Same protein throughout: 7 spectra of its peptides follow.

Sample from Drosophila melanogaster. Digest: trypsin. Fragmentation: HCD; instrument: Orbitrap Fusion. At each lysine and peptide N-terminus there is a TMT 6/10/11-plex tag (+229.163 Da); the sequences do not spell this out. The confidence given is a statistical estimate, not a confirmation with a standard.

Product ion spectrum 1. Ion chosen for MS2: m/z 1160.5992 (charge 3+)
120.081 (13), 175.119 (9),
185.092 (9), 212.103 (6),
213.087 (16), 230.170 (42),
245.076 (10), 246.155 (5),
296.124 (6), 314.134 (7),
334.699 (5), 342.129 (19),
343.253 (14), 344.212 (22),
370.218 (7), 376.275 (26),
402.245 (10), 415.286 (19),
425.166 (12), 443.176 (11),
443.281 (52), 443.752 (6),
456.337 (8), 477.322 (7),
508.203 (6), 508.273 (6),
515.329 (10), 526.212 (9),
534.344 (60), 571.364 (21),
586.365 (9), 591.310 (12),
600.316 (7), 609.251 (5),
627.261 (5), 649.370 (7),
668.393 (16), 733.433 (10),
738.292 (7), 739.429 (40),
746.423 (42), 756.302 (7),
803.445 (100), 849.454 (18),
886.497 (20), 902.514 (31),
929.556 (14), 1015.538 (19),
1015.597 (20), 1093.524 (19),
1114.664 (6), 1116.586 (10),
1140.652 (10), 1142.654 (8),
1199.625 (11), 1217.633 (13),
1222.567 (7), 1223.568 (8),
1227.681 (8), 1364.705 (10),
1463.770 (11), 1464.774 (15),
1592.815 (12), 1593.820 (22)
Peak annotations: y1 (376.275), y2 (477.322), y3 (534.344), y4 (649.370), y5 (746.423), y6 (803.445), y7 (902.514), y8 (1015.597), y9 (1114.664), b1 (344.212), b2 (443.281), b4 (668.393), b5 (739.429), b6 (886.497), b7 (1015.538), b8 (1116.586), b9 (1217.633), b10 (1364.705), b11 (1463.770), b12 (1592.815), b9-18 (1199.625), a2 (415.286), int PD-28 (185.092), int PD (213.087), int DE (245.076), int EPD (342.129), int PDET (443.176), F immonium (120.081), tag ion (230.170), b11 M+1 (1464.774), b12 M+1 (1593.820)
Best hit: NVPQAFETTFVEPDETTTEVIVGPDGTK, confident

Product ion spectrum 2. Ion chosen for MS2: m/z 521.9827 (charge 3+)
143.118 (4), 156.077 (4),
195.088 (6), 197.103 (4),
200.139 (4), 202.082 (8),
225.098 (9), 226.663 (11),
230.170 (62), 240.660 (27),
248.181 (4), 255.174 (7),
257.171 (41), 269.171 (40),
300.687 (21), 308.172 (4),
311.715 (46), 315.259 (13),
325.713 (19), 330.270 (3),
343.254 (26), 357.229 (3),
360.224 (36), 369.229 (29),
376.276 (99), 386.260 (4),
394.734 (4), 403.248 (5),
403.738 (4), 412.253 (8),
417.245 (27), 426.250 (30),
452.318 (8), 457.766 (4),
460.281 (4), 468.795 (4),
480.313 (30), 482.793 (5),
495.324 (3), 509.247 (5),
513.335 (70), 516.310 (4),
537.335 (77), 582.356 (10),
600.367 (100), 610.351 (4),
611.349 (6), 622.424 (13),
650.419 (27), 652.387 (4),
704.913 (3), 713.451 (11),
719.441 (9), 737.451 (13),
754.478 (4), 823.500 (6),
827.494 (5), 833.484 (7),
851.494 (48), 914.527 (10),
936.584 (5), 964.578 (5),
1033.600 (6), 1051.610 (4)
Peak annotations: y1 (376.276), y2 (513.335), y2^2 (257.171), y3 (600.367), y3^2 (300.687), y4 (713.451), y4^2 (357.229), y5 (827.494), y6 (914.527), y6^2 (457.766), y9^2 (611.349), b1 (343.254), b2 (480.313), b2^2 (240.660), b3 (537.335), b3^2 (269.171), b4 (650.419), b4^2 (325.713), b5 (737.451), b5^2 (369.229), b6 (851.494), b6^2 (426.250), b7 (964.578), b7^2 (482.793), b8 (1051.610), y2-18 (495.324), y3-18 (582.356), b5-18 (719.441), b5-18^2 (360.224), b6-18 (833.484), b6-18^2 (417.245), b8-18 (1033.600), a1 (315.259), a2 (452.318), a4 (622.424), a6 (823.500), a7 (936.584), prec-17^3 (516.310), int HG (195.088), int SH-28 (197.103), int SN (202.082), int SH (225.098), int HGI (308.172), tag ion (230.170)
Best hit: LHGISNISHK, confident

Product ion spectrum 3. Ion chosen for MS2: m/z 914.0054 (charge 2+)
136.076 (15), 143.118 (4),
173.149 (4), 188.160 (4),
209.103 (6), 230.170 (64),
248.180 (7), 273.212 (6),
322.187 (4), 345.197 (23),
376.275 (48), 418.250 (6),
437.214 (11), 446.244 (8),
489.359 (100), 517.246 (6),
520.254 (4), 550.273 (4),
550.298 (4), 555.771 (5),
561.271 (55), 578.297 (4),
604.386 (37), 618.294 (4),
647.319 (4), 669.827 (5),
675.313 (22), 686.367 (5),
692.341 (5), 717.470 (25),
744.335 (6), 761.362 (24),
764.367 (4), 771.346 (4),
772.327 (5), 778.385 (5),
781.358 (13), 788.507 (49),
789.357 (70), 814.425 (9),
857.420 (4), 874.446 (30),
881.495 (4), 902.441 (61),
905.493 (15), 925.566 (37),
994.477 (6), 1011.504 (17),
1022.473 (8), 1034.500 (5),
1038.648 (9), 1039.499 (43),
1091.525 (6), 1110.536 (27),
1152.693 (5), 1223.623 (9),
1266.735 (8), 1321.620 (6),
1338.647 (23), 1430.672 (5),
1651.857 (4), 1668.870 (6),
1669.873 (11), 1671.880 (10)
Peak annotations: y1 (376.275), y2 (489.359), y3 (604.386), y4 (717.470), y5 (788.507), y6 (925.566), y7 (1038.648), y8 (1152.693), y9 (1266.735), b1 (345.197), b2 (446.244), b3 (561.271), b4 (675.313), b5 (789.357), b6 (902.441), b7 (1039.499), b7^2 (520.254), b8 (1110.536), b8^2 (555.771), b9 (1223.623), b10 (1338.647), b10^2 (669.827), b5-18 (771.346), b5-17 (772.327), b7-17 (1022.473), b10-17 (1321.620), a2 (418.250), a4 (647.319), a5 (761.362), a6 (874.446), a7 (1011.504), prec-17^2 (905.493), int HA (209.103), int LHA (322.187), int HAID (437.214), tag ion (230.170)
Best hit: DTDNNLHAIDLK, confident

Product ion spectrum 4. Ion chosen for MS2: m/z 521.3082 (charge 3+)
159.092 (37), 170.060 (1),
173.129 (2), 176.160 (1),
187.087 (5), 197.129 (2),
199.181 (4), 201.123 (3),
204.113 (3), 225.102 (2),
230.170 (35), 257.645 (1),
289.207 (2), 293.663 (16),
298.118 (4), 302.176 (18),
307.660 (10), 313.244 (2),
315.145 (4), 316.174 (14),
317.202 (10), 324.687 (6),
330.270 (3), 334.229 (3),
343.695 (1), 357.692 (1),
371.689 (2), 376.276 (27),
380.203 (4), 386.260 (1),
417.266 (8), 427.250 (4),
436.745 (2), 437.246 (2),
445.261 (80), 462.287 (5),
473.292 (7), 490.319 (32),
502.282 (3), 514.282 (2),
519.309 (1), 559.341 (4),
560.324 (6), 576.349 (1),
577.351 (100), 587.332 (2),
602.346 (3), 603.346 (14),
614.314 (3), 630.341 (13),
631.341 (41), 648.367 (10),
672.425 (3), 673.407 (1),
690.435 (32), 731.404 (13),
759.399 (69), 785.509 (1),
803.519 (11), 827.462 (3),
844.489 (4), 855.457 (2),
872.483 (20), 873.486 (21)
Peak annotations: y1 (376.276), y2 (490.319), y3 (577.351), y4 (690.435), y5 (803.519), b1 (317.202), b2 (445.261), b3 (631.341), b4 (759.399), b5 (872.483), y2-17 (473.292), y3-18 (559.341), y3-17 (560.324), y4-18 (672.425), y4-17 (673.407), y5-18 (785.509), b2-18 (427.250), b3-17 (614.314), b5-17 (855.457), a1 (289.207), a2 (417.266), a3 (603.346), a4 (731.404), a5 (844.489), int LS-28 (173.129), int LS (201.123), int QW (315.145), W immonium (159.092), tag ion (230.170), b5 M+1 (873.486)
Best hit: SQWQLLSNK, confident

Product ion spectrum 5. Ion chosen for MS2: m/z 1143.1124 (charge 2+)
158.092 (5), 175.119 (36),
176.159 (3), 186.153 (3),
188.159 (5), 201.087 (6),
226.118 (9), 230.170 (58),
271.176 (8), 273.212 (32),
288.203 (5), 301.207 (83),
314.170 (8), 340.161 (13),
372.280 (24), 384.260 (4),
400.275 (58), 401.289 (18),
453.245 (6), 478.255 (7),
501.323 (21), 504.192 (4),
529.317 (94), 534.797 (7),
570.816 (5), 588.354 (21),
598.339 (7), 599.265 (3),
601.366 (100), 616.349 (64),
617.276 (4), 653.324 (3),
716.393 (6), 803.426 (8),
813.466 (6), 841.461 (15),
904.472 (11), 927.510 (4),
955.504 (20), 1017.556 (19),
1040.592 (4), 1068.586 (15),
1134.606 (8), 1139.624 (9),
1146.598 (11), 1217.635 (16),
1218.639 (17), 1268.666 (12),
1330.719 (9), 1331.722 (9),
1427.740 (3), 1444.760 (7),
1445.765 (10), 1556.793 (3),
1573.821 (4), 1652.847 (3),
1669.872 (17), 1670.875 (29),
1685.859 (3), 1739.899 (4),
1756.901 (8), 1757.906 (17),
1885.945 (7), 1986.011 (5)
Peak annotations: y1 (175.119), y2 (288.203), y3 (401.289), y5 (601.366), y6 (716.393), y7 (803.426), y8 (904.472), y9 (1017.556), y10 (1146.598), y11 (1217.635), y12 (1330.719), y13 (1444.760), y15 (1669.872), y16 (1756.901), y17 (1885.945), b1 (301.207), b2 (400.275), b3 (529.317), b4 (616.349), b6 (841.461), b7 (955.504), b8 (1068.586), b9 (1139.624), b10 (1268.666), y1-17 (158.092), y2-17 (271.176), y3-17 (384.260), y13-17 (1427.740), y15-17 (1652.847), b4-18 (598.339), a1 (273.212), a2 (372.280), a3 (501.323), a4 (588.354), a6 (813.466), a7 (927.510), a8 (1040.592), prec-17^2 (1134.606), int AE (201.087), int PQ (226.118), int LAE (314.170), int PQN (340.161), int PQNL (453.245), int PQNLAE (653.324), tag ion (230.170), y11 M+1 (1218.639), y12 M+1 (1331.722), y13 M+1 (1445.765), y15 M+1 (1670.875), y16 M+1 (1757.906)
Best hit: AVESPQNLAELTSDAELLR, confident

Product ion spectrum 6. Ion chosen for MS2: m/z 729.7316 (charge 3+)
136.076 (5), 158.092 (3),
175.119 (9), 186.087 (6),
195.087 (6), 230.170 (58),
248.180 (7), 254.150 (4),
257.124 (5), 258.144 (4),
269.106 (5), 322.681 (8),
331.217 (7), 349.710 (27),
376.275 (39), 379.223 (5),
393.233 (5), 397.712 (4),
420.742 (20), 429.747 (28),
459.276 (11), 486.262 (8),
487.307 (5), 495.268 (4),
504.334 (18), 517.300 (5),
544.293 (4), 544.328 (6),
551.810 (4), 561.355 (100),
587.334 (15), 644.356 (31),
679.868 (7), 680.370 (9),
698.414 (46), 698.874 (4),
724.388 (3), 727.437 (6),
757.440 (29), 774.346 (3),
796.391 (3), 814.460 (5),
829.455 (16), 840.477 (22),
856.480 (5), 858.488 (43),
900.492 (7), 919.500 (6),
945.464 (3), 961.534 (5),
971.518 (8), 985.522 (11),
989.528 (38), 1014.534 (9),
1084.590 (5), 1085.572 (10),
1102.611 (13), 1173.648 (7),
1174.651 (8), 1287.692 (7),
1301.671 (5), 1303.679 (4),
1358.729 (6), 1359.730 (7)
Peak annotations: y1 (376.275), y2 (504.334), y3 (561.355), y4 (698.414), y4^2 (349.710), y5 (829.455), y6 (900.492), y7 (1014.534), y8 (1085.572), b1 (331.217), b2 (459.276), b3 (587.334), b4 (644.356), b5 (757.440), b6 (858.488), b7 (989.528), b8 (1102.611), b9 (1173.648), b10 (1287.692), b11 (1358.729), y2-17 (487.307), y3-17 (544.328), b6-18 (840.477), b7-18 (971.518), a7 (961.534), int QG-28 (158.092), int QG (186.087), int HG (195.087), int QQ (257.124), int MH (269.106), tag ion (230.170), b9 M+1 (1174.651), b11 M+1 (1359.730)
Best hit: TQQGITMIANAMHGQK, confident

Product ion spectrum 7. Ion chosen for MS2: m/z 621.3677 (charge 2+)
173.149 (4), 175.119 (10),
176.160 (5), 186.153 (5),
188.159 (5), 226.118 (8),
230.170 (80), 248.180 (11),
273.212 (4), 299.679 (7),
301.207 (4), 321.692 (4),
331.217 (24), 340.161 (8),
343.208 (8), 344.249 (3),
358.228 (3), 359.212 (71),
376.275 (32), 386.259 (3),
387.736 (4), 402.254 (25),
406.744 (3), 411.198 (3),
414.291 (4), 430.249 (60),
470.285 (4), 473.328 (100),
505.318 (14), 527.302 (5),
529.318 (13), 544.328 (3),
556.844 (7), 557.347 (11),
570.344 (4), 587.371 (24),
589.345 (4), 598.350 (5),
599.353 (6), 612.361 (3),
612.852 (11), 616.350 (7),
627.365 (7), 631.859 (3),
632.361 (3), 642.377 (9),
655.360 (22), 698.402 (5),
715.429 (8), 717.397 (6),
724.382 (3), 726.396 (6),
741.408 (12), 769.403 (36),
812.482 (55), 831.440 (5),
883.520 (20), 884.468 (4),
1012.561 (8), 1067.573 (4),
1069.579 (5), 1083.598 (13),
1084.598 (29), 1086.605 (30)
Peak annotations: y1 (376.275), y2 (473.328), y3 (587.371), y4 (715.429), y5 (812.482), y5^2 (406.744), y6 (883.520), b1 (359.212), b2 (430.249), b3 (527.302), b4 (655.360), b5 (769.403), y3-17 (570.344), y4-17 (698.402), a1 (331.217), a2 (402.254), a4 (627.365), a5 (741.408), prec-18^2 (612.361), prec-17^2 (612.852), int PQ (226.118), int PQN (340.161), int APQN (411.198), tag ion (230.170)
Best hit: EAPQNPK, confident

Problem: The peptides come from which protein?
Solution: Muscle-specific protein 300 kDa (Msp300, M9MRD1).